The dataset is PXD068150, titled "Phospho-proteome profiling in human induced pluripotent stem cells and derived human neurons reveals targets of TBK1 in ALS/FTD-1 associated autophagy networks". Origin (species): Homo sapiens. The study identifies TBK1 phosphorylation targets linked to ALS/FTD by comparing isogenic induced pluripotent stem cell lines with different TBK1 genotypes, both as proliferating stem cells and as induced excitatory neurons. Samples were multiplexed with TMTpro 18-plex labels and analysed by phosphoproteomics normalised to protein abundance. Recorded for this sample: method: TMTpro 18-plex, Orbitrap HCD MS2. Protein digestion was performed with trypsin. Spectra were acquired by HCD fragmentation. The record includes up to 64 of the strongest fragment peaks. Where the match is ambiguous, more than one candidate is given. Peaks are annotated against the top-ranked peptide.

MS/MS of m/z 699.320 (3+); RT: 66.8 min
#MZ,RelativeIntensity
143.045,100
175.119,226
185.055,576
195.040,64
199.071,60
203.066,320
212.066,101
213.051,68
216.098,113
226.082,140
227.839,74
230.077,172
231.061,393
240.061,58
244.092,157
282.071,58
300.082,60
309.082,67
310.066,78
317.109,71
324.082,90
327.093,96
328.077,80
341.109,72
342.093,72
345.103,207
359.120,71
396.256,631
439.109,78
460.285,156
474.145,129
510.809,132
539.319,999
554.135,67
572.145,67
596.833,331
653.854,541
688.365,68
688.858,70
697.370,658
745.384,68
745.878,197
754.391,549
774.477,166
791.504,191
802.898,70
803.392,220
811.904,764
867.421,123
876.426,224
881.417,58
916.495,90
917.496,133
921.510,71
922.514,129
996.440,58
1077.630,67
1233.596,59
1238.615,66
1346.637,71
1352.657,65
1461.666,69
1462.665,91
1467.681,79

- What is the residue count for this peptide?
  Residues: 16.

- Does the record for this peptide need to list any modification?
  Yes. To be listed: a TMTpro tag on K15.

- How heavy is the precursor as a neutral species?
  2094.938 Da, i.e. (m/z − 1.00728) × 3.

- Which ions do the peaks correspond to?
  y1+ +R at 175.119; y4+ +PSK[+304.2071] at 791.504; y4++ at 396.256; y5++ +Q at 460.285; y6++ +T at 510.809; y7+ +G at 1077.630; y7++ at 539.319; y8++ +D at 596.833; y9++ +N at 653.854; y10++ +S at 697.370; y11++ +N at 754.391; y12++ +D at 811.904; y13++ +E at 876.426; b2+ +DD at 231.061; b3+ +N at 345.103; b4+ +E at 474.145; y4-NH3+ at 774.477; y10-H2O++ at 688.365; y10-NH3++ at 688.858; y11-H2O++ at 745.384; y11-NH3++ at 745.878; y12-H2O++ at 802.898; y12-NH3++ at 803.392; y13-H2O++ at 867.421; b2-H2O+ at 213.051; b3-H2O+ at 327.093; b3-NH3+ at 328.077; b5-NH3+ at 572.145; a2+ at 203.066; a3+ at 317.109; internal NE-CO at 216.098; internal NE-H2O at 226.082; internal DN at 230.077; internal NE at 244.092; internal DNE-H2O at 341.109; internal DNE at 359.120

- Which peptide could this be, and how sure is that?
  DDNEDNSNDGTQPSK[+304.2071]R (confidence 99%)